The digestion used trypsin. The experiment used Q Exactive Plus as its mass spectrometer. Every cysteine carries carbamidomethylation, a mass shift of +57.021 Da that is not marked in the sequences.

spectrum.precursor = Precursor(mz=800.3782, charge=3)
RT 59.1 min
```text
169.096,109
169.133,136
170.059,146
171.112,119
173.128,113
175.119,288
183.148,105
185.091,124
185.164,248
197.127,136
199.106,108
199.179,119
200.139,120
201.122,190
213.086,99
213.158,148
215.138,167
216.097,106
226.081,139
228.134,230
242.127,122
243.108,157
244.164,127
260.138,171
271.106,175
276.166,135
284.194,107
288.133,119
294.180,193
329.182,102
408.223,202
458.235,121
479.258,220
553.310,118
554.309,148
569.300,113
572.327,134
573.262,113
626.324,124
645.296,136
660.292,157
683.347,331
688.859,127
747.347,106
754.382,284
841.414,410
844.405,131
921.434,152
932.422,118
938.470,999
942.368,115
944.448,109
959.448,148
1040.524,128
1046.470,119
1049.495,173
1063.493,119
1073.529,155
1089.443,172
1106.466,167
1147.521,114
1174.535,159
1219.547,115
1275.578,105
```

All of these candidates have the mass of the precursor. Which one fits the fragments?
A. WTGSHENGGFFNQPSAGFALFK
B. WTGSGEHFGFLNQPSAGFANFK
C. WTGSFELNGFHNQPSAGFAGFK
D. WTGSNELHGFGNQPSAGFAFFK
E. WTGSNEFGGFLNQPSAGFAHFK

Pick B, WTGSGEHFGFLNQPSAGFANFK. Matches (b and y ions) = 2 for A, 11 for B, 4 for C, 2 for D and 2 for E.

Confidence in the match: confident
What each peak is: internal-SAG 216.10, a2 260.14, b2 288.13, y2 294.18, y3 408.22, y4 479.26, y5 626.32, y6 683.35, y7 754.38, y8 841.41, y9-17 921.43, y9 938.47, y10-17 1049.50, b10 1106.47, b11 1219.55